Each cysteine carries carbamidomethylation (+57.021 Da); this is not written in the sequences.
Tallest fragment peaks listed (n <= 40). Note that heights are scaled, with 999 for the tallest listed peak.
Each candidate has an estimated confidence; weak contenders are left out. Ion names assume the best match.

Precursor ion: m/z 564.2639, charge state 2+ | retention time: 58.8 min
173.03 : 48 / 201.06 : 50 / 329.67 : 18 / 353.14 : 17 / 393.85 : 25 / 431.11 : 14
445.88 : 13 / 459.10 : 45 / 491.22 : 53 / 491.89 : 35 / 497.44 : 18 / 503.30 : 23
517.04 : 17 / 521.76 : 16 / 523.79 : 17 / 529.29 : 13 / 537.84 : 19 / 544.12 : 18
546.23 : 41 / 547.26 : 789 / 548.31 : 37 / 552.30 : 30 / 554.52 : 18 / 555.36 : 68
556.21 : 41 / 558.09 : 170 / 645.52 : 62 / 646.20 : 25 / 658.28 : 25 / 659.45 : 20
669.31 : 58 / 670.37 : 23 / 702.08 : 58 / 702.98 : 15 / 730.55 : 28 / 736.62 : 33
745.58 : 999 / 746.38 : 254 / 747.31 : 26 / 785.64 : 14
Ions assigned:
669.31 → y6
459.10 → b4
670.37 → y6 13C
Likeliest peptide: DDDILGTLHE
Probability: 90%
Mods: none; Precursor error: -0.9 ppm; Bonds covered: 1 of 9; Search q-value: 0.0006; Precursor neutral mass: 1126.513 Da; Order not shown by the fragments: D1-I4, L5-E10

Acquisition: Digest: trypsin. The data were collected using CID fragmentation. MS2 resolution: low (0.5 m/z tolerance).